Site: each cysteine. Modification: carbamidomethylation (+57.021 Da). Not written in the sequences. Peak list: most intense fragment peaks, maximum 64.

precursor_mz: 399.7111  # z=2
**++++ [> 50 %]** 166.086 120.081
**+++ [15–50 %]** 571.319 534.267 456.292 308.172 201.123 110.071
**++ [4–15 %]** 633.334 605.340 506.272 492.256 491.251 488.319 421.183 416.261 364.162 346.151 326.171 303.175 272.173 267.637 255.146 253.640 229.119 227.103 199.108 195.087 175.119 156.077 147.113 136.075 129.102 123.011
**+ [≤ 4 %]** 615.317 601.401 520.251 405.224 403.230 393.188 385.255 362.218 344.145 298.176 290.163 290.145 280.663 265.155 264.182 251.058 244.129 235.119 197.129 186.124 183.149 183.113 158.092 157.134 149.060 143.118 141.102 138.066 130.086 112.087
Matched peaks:
110.071 → imm H
120.081 → imm F
143.118 → a2
166.086 → y1
195.087 → int. GH
199.108 → int. PE-28
201.123 → int. EV-28
227.103 → int. PE
229.119 → int. EV
235.119 → int. HP
265.155 → y2
267.637 → b5^2
290.163 → b3-18
308.172 → b3
326.171 → int. PEV
346.151 → int. HPE-18
364.162 → int. HPE
405.224 → b4
421.183 → int. GHPE
491.251 → y4
506.272 → a5
534.267 → b5
605.340 → a6
633.334 → b6
Proposed sequence: IGHPEVF, leaning, 65%

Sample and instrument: Peptides were produced with trypsin as the protease. Note that the data were acquired on Orbitrap Exploris 480 with HCD fragmentation.